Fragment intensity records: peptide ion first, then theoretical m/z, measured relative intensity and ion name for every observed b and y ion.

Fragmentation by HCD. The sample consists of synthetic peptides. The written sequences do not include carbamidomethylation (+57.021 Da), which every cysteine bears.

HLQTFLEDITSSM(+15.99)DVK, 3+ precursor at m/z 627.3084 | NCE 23
	783.355, 999 y7
	984.479, 727 b8
	682.308, 533 y6
	627.325, 530 b5
	740.409, 361 b6
	599.809, 252 b10++
	595.276, 183 y5
	869.452, 147 b7
	392.181, 125 y7++
	1011.466, 123 y9
	1097.563, 122 b9
	492.743, 99 b8++
	896.439, 93 y8
	147.113, 92 y1
	480.257, 79 b4
	435.229, 78 b7++
	246.181, 77 y2
	370.708, 66 b6++
	549.285, 65 b9++
	508.244, 54 y4
	448.723, 49 y8++
	1140.509, 43 y10
	251.150, 40 b2
	314.166, 33 b5++
	361.208, 27 y3
	570.758, 25 y10++
	379.209, 22 b3
	506.237, 19 y9++
	341.657, 14 y6++
	1198.610, 12 b10

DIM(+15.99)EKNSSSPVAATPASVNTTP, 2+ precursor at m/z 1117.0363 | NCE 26
	786.399, 999 y8
	1447.673, 407 b14
	887.447, 378 y9
	1008.430, 373 b9
	1346.626, 336 b13
	1204.551, 299 b11
	1008.981, 199 b20++
	1059.505, 195 b21++
	1059.523, 195 y21++
	724.340, 185 b14++
	1275.589, 182 b12
	1225.642, 166 y13
	217.118, 165 y2
	958.457, 142 b19++
	958.484, 142 y10
	921.398, 136 b8
	834.366, 134 b7
	673.816, 111 b13++
	633.291, 99 b5
	505.196, 98 b4
	747.334, 97 b6
	376.154, 95 b3
	638.298, 95 b12++
	116.071, 92 y1
	1029.521, 81 y11
	432.209, 80 y4
	808.385, 56 b16++
	1312.674, 48 y14
	531.277, 48 y5
	901.435, 44 b18++
	618.309, 41 y6
	772.867, 34 b15++

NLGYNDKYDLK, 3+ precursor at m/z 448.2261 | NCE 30
	260.197, 999 y2
	147.113, 492 y1
	558.272, 416 y9++
	448.230, 374 y7++
	538.287, 231 y4
	895.452, 189 y7
	529.761, 148 y8++
	781.409, 117 y6
	375.224, 115 y3
	228.134, 106 b2
	666.382, 96 y5
	614.814, 51 y10++
	391.208, 40 y6++
	269.647, 32 y4++
	333.695, 17 y5++

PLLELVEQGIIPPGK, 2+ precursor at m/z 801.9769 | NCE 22
	398.240, 999 y4
	1205.714, 415 b11
	1092.630, 97 b10
	665.423, 71 b6
	511.324, 69 y5
	566.355, 68 b5
	938.531, 63 y9
	1037.599, 57 y10
	681.429, 57 y7
	794.466, 44 b7
	211.144, 44 b2
	922.524, 41 b8
	453.271, 41 b4
	301.187, 35 y3
	809.488, 33 y8
	324.228, 29 b3
	1150.683, 28 y11
	1279.726, 23 y12
	147.113, 22 y1
	1392.810, 19 y13
	1302.767, 14 b12
	696.909, 10 y13++
	204.134, 7 y2

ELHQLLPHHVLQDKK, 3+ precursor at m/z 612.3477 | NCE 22
	780.918, 999 b13++
	275.208, 927 y2
	551.312, 474 y9++
	728.425, 429 y12++
	434.256, 420 y7++
	147.113, 295 y1
	380.193, 286 b3
	844.965, 284 b14++
	664.396, 284 y11++
	734.420, 253 b6
	796.955, 231 y13++
	602.833, 219 b10++
	607.854, 211 y10++
	553.299, 187 b9++
	730.446, 185 y6
	621.336, 179 b5
	631.377, 172 y5
	508.251, 112 b4
	867.505, 104 y7
	968.531, 100 b8
	659.375, 69 b11++
	723.404, 64 b12++
	243.134, 62 b2
	484.769, 50 b8++
	502.785, 45 y8++
	1101.616, 27 y9
	390.235, 25 y3

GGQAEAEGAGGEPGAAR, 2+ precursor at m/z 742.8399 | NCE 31
	842.411, 999 y10
	1042.491, 706 y12
	714.353, 681 y8
	471.267, 645 y5
	971.454, 644 y11
	243.109, 342 b3
	1171.534, 270 y13
	314.146, 255 b4
	785.390, 227 y9
	443.188, 220 b5
	657.331, 185 y7
	643.268, 154 b7
	514.226, 139 b6
	1242.571, 120 y14
	771.327, 83 b9
	246.156, 83 y2
	175.119, 77 y1
	600.310, 62 y6
	486.231, 58 y11++
	1014.412, 46 b12
	700.290, 46 b8
	115.050, 21 b2

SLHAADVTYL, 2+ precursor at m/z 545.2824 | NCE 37
	595.283, 999 b6
	338.182, 952 b3
	201.123, 778 b2
	132.102, 705 y1
	409.219, 627 b4
	694.352, 423 b7
	295.165, 417 y2
	480.257, 344 b5
	298.145, 195 b6++
	795.400, 160 b8

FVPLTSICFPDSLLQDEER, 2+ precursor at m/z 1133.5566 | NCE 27
	1010.488, 999 y17++
	1201.570, 584 y10
	1508.669, 395 y12
	1348.638, 208 y11
	1708.785, 117 y14
	989.490, 100 y8
	789.374, 83 y6
	1621.753, 82 y13
	676.290, 71 y5
	1809.832, 69 y15
	548.231, 65 y4
	247.144, 59 b2
	558.329, 54 b5
	433.204, 53 y3
	344.197, 47 b3
	1065.544, 43 b9
	758.445, 40 b7
	918.475, 34 b8
	645.361, 33 b6
	304.162, 32 y2
	175.119, 31 y1
	905.420, 30 y15++
	457.281, 28 b4
	1104.517, 26 y9
	902.458, 23 y7
	1060.022, 17 y18++
	1922.916, 11 y16
	754.838, 8 y12++
	961.962, 7 y16++
	601.288, 5 y10++
	674.823, 5 y11++

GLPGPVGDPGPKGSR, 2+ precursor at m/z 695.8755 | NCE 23
	610.823, 999 y13++
	698.394, 242 y7
	693.357, 104 b8
	533.786, 40 y11++
	870.443, 18 y9
	1066.564, 17 y11
	1123.585, 12 y12
	521.308, 10 b6
	1220.638, 8 y13
	325.187, 8 b4
	813.421, 6 y8
	319.172, 6 y3
	562.296, 6 y12++
	171.113, 5 b2
	667.365, 5 y14++
	578.330, 4 b7
	1072.579, 3 b12
	268.166, 3 b3
	175.119, 2 y1
	349.701, 2 y7++

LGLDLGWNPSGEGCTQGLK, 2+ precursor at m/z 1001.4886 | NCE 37
	1133.526, 999 y11
	399.224, 405 b4
	763.377, 307 y7
	949.441, 254 y9
	1247.568, 224 y12
	1036.473, 194 y10
	171.113, 191 b2
	546.325, 179 y5
	317.218, 145 y3
	147.113, 112 y1
	706.355, 97 y6
	445.277, 84 y4
	1490.669, 80 y14
	892.419, 69 y8
	284.197, 64 b3
	1433.648, 45 y13
	869.452, 44 b8
	569.329, 38 b6
	260.197, 34 y2

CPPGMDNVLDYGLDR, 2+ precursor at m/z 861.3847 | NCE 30
	781.369, 999 y14++
	732.843, 696 y13++
	1464.679, 631 y13
	623.315, 384 y5
	851.426, 272 y7
	1064.537, 195 y9
	1179.564, 179 y10
	738.342, 158 y6
	258.091, 141 b2
	1367.626, 126 y12
	355.143, 121 b3
	175.119, 116 y1
	460.251, 90 y4
	950.494, 81 y8
	1310.604, 75 y11
	412.165, 42 b4
	658.232, 41 b6
	290.146, 25 y2
	543.205, 23 b5
	871.344, 15 b8
	403.230, 13 y3